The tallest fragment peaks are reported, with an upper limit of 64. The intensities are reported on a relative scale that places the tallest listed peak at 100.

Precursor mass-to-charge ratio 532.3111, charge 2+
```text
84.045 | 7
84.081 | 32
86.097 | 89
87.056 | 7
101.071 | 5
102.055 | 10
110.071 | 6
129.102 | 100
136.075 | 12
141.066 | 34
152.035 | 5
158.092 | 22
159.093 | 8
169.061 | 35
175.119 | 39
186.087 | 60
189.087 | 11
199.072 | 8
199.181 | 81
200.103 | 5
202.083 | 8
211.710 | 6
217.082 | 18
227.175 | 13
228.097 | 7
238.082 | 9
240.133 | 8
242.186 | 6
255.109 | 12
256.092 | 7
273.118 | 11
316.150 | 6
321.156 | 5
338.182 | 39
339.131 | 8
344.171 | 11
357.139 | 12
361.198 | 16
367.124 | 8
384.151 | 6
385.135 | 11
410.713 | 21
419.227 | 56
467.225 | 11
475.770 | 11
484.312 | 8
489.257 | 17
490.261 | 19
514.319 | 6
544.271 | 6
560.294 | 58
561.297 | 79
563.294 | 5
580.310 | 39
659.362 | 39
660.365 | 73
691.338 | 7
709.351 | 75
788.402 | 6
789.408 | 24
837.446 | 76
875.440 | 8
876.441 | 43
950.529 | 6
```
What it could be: {"LIKEIEYR": 0.99}
Mods: none
Calculated monoisotopic mass: 1062.6073 Da
Mass error: +0.3 ppm
Cleavages seen: 7 of 7
From protein: Titin (Ttn, A2ASS6)
Location: 1256-1263
Organism: Mus musculus
Ion assignments: 175.12 -> y1, 338.18 -> y2, 467.23 -> y3, 580.31 -> y4, 709.35 -> y5, 837.45 -> y6, 419.23 -> y6^2, 950.53 -> y7, 475.77 -> y7^2, 227.18 -> b2, 484.31 -> b4, 158.09 -> y1-NH3, 321.16 -> y2-NH3, 691.34 -> y5-H2O, 410.71 -> y6-NH3^2, 199.18 -> a2, 242.19 -> int. IK, 84.05 -> immonium E-H2O, 84.08 -> immonium K-NH3, 86.10 -> immonium L/I, 102.06 -> immonium E, 136.08 -> immonium Y
Apparently also in the isolation window: ANSEVAQWR/2 at m/z 530.76, with 186.09 -> b2, 273.12 -> b3, 361.20 -> y2, 489.26 -> y3, 560.29 -> y4, 659.36 -> y5, 788.40 -> y6, 875.44 -> y7

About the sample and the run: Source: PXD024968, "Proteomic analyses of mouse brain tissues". The sample was taken from Mus musculus. Tissue proteins run briefly into an SDS-PAGE gel, single band excised, trypsin digested; label-free shotgun LC-MS/MS on a Q Exactive HF; Mascot search against mouse SwissProt. Peptides were generated by digestion with trypsin. Instrument: Q Exactive HF; fragmentation: HCD.